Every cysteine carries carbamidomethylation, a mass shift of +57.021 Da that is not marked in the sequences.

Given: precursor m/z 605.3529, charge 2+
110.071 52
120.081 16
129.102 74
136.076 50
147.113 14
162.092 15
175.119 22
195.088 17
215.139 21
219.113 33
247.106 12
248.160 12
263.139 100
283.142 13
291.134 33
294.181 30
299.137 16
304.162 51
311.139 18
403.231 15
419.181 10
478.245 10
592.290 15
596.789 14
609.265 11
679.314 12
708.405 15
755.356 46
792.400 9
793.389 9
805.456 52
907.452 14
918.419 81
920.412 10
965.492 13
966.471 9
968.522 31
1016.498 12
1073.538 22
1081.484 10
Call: KIYPPPELPR (fairly confident, 90%)
Modified residues: none
Molecular formula: C58H92N14O14
Cleavages seen: 4 of 9
Protein: G patch domain-containing protein 1 (GPATCH1, Q9BRR8)
Neutral mass: 1208.691 Da
Order not fixed by the main ion series: K1-I2, P5-P9
Matched peaks:
110.071 52 unassigned
120.081 16 unassigned
129.102 74 unassigned
136.076 50 immonium Y
147.113 14 unassigned
162.092 15 unassigned
175.119 22 y1
195.088 17 unassigned
215.139 21 unassigned
219.113 33 unassigned
247.106 12 unassigned
248.160 12 unassigned
263.139 100 unassigned
283.142 13 unassigned
291.134 33 unassigned
294.181 30 unassigned
299.137 16 unassigned
304.162 51 unassigned
311.139 18 unassigned
403.231 15 y7++
419.181 10 unassigned
478.245 10 unassigned
592.290 15 unassigned
596.789 14 unassigned
609.265 11 unassigned
679.314 12 unassigned
708.405 15 y6
755.356 46 unassigned
792.400 9 unassigned
793.389 9 unassigned
805.456 52 y7
907.452 14 unassigned
918.419 81 unassigned
920.412 10 unassigned
965.492 13 unassigned
966.471 9 unassigned
968.522 31 y8
1016.498 12 unassigned
1073.538 22 unassigned
1081.484 10 unassigned

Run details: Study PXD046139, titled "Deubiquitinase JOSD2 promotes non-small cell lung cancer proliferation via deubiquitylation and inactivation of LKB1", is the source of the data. Taxonomy: Homo sapiens. Sample conditions: material: cell lysate affinity pull-down. The proteins were cleaved with trypsin. Data were collected with HCD fragmentation on Q Exactive Plus.